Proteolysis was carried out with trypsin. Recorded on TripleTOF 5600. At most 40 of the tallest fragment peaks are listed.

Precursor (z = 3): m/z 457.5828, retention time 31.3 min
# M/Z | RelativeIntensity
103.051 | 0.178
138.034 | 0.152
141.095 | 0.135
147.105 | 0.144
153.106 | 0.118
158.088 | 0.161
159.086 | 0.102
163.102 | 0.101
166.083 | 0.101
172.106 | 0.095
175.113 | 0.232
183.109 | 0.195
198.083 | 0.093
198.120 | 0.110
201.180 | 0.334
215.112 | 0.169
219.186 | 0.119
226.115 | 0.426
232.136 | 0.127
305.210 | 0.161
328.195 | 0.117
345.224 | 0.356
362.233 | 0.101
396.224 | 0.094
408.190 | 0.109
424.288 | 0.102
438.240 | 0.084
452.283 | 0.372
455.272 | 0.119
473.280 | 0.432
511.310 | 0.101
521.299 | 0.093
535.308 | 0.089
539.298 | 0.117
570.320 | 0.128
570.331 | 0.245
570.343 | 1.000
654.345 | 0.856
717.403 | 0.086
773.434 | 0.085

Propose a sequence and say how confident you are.
(itraq8)-FSDFPQLGR
Probability: 0.99

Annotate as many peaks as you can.
654.35	b3
473.28	y4
452.28	b1
345.22	y3
570.33	y5
215.11	y2-NH3
305.21	intact tag
455.27	y4-H2O
328.20	y3-NH3
424.29	a1
511.31	a2
396.22	int. PQLG
521.30	b2-H2O
717.40	y6

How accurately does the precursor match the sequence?
The calculated m/z equals 457.5838; accordingly, the error equals -2.3 ppm.